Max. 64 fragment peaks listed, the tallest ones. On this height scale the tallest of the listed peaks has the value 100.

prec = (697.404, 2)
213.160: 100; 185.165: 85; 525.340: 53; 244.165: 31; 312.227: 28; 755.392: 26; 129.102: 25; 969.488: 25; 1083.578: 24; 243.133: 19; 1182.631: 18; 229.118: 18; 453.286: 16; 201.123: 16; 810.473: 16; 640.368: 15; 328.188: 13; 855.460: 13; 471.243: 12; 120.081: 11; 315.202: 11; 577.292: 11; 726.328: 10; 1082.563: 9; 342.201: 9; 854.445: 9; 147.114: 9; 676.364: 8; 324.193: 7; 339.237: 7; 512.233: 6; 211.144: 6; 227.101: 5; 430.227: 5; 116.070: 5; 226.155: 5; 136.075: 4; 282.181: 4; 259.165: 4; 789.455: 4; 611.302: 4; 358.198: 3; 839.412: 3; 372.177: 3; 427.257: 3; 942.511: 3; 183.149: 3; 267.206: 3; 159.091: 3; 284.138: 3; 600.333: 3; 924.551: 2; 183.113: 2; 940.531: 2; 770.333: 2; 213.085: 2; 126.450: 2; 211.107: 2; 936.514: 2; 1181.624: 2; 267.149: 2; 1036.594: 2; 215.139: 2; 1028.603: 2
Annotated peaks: 147.114 y1 +K | 244.165 y2 +P | 315.202 y3 +A | 525.340 y5 +PL | 640.368 y6 +D | 755.392 y7 +N(deam) | 969.488 y9 +DV | 1082.563 y10 +I | 1181.624 y11 +V | 213.160 b2 +VI | 312.227 b3 +V | 129.102 y1-H2O | 226.155 y2-H2O | 185.165 a2 | 183.149 internal-PL-CO | 201.123 internal-ID-CO | 211.144 internal-PL | 213.085 internal-DP | 229.118 internal-ID | 282.181 internal-PLA | 328.188 internal-VID | 427.257 internal-VIDV
Matches:
- VIVIDVN(deam)DPLAPK [almost certain]
Chemical formula: C64H108N14O20 | Share of listed intensity explained: 64% | Bond coverage: 9 of 12 | Protein: Inorganic pyrophosphatase (SMACR_00229, A0A8S9A903) | Position in protein: 247-259 | Protein's organism: Sordaria macrospora | Order taken from the database: V1-I2, D5-V6, P9-L10

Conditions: Species: Sordaria macrospora. Sample conditions: strain: R19027 (wild type); genotype: wild type; genome: PRJNA391581; material: mycelium; time: 7 days; medium: BMM liquid medium; method: trypsin digestion, pH 8. The proteins had been digested by trypsin.